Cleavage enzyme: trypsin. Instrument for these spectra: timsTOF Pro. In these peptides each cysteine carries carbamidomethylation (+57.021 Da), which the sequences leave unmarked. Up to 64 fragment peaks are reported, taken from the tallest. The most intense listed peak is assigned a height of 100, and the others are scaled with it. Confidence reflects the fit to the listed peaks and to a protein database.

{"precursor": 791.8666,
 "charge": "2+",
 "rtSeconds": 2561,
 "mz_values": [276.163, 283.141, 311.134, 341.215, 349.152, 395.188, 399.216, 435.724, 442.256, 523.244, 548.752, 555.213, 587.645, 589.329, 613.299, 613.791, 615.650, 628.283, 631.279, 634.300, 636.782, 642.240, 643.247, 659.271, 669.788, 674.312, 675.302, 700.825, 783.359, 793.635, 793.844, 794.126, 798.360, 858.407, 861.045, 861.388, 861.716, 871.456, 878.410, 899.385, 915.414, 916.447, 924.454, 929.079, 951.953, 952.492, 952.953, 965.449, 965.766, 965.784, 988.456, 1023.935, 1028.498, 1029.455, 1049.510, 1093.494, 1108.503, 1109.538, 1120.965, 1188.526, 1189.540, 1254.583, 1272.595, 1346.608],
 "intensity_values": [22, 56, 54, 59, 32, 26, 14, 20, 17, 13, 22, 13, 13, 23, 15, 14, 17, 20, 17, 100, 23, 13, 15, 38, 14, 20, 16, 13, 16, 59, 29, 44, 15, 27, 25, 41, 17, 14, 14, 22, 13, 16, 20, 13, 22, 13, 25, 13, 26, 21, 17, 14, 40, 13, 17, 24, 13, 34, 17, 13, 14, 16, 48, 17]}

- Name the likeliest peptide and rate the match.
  {"YFYNAKAGLCQTF": 0.99}

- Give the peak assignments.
  283.141 a2
311.134 b2
395.188 y3
555.213 y4
628.283 y11-NH3++
631.279 a5
642.240 b5-NH3
659.271 b5
700.825 b12-NH3++
783.359 precursor-NH3++
858.407 b7
915.414 b8
924.454 y8
1028.498 b9
1109.538 y10
1188.526 b10
1254.583 y11-H2O
1272.595 y11

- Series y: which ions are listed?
  y3, y4, y8, y10 and y11.

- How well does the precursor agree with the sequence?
  Theory gives m/z 791.8716; the error is then -6.3 ppm.

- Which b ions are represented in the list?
  b2, b5, b7, b8, b9 and b10.

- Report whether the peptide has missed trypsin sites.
  The sequence shows 1: after K6.